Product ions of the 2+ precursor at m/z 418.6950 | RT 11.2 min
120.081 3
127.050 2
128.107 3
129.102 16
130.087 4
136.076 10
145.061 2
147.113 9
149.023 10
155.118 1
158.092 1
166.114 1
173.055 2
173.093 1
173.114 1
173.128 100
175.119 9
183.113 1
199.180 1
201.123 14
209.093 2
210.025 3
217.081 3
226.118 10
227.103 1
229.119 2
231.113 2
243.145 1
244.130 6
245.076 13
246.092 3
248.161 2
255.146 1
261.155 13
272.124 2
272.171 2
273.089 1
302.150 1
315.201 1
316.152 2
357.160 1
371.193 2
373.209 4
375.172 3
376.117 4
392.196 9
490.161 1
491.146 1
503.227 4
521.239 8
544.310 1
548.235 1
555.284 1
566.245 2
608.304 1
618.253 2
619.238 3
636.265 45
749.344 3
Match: SLDEMNK (99%)
Calculated mass: 835.3746 Da; Explained intensity: 73%; Observed mass: 835.375 Da; Order not shown by the fragments: none
Interpreted peaks:
m/z 129.102: y1-H2O
m/z 130.087: y1-NH3
m/z 147.113: y1
m/z 173.128: a2
m/z 183.113: b2-H2O
m/z 201.123: b2
m/z 217.081: internal-DE-CO
m/z 229.119: internal-LD
m/z 243.145: y2-H2O
m/z 244.130: y2-NH3
m/z 245.076: internal-DE
m/z 246.092: internal-MN
m/z 261.155: y2
m/z 316.152: b3
m/z 376.117: internal-DEM
m/z 392.196: y3
m/z 490.161: internal-DEMN
m/z 503.227: y4-H2O
m/z 521.239: y4
m/z 618.253: y5-H2O
m/z 619.238: y5-NH3
m/z 636.265: y5
m/z 749.344: y6

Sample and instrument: Origin (species): Arabidopsis thaliana. Sample details: strain: Col-0; genotype: wild type; material: thylakoid stroma lamellae fraction. Proteins were subjected to digestion with trypsin. Which instrument and fragmentation? Q Exactive and HCD.